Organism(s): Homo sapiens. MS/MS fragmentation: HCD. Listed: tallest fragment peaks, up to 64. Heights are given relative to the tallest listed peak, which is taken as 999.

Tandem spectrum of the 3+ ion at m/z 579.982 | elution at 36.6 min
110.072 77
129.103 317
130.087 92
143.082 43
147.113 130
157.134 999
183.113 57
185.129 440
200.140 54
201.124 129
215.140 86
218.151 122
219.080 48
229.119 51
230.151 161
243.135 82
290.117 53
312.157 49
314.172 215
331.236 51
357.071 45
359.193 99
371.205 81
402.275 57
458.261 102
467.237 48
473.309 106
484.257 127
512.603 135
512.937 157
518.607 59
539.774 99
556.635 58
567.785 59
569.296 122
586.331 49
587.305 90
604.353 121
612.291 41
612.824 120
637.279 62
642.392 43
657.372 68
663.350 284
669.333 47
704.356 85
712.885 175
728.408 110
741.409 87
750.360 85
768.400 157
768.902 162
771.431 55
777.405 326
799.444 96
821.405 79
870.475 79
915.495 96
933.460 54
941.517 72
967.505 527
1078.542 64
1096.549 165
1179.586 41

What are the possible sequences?
AIEVTKEPEHMAALAK
Confidence: 99%

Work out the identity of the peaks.
157.134: a2, 967.505: y9, 185.129: b2, 777.405: y14²⁺, 129.103: y1-H2O, 663.350: y12²⁺, 314.172: b3, 712.885: y13²⁺, 1096.549: y10, 768.902: y14-H2O²⁺+i, 230.151: int TK, 768.400: y14-H2O²⁺, 147.113: y1, 201.124: y2-NH3, 484.257: y9²⁺, 218.151: y2, 604.353: y6, 612.824: y11²⁺, 473.309: y5, 458.261: int EVTK, 359.193: int TKE, 539.774: y10-H2O²⁺, 130.087: y1-NH3, 741.409: y7, 215.140: int IE-CO, 704.356: b13²⁺, 243.135: int IE, 371.205: y7²⁺, 110.072: imm(H), 1078.542: y10-H2O, 637.279: int PEHMAA, 518.607: y14³⁺, 402.275: y4, 771.431: b7, 200.140: y2-H2O, 229.119: int EV, 331.236: y3, 143.082: int AA